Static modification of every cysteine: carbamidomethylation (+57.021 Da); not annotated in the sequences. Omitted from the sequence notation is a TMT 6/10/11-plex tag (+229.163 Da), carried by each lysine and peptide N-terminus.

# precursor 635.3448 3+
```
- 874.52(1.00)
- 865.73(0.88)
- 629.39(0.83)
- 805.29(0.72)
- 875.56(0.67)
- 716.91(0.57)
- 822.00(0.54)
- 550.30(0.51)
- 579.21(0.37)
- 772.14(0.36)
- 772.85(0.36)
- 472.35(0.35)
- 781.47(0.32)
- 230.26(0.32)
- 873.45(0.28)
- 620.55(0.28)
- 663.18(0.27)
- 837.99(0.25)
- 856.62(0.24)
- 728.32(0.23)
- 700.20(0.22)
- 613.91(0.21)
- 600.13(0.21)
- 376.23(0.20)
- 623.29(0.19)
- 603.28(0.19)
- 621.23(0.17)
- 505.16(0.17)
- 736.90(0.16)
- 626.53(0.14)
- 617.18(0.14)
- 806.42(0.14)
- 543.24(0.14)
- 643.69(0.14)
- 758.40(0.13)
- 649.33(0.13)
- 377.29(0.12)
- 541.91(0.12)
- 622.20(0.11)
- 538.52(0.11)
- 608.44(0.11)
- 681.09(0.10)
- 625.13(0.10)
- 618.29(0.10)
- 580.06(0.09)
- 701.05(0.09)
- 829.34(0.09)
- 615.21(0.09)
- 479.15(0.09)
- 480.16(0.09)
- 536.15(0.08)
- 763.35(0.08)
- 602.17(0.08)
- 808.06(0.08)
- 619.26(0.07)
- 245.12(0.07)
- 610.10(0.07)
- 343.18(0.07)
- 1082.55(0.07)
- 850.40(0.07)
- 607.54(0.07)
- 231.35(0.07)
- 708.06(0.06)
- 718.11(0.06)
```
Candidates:
- LEAGQTNRPEFAVSR	very strong
Chemical formula: C79[13C]4H135N24[15N]O26
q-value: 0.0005
Source protein: Uncharacterized protein (PAPYR_8162, A0ABQ8UBC9)
Species: Paratrimastix pyriformis
Measured neutral mass: 1903.013 Da
Fragment assignments:
245.12: y2-NH3
343.18: b1
538.52: y9(2+)
543.24: b3
550.30: b8(2+)
579.21: y5
580.06: y5 iso1
600.13: b4
629.39: p-H2O(3+)
643.69: y11-H2O(2+)
663.18: b10(2+)
716.91: y13(2+)
728.32: b5
736.90: b11(2+)
763.35: b12-H2O(2+)
772.14: b12(2+)
781.47: y14(2+)
805.29: y7
806.42: y7 iso1
822.00: b13(2+)
829.34: b6
865.73: b14(2+)
1082.55: b8-NH3

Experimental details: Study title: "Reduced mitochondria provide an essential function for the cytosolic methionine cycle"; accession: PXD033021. Sampled organism(s): Paratrimastix pyriformis. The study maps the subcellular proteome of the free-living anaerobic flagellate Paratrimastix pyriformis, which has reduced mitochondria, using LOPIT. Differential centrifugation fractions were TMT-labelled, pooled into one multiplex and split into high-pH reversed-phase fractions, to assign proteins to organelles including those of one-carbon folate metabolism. Sample details: material: cells; tmt channels: differential centrifugation subcellular fractions (LOPIT). The protein sample was treated with trypsin for digestion. Which instrument and fragmentation? Orbitrap Fusion and CID. Low-resolution MS/MS; allow 0.5 m/z on fragment masses.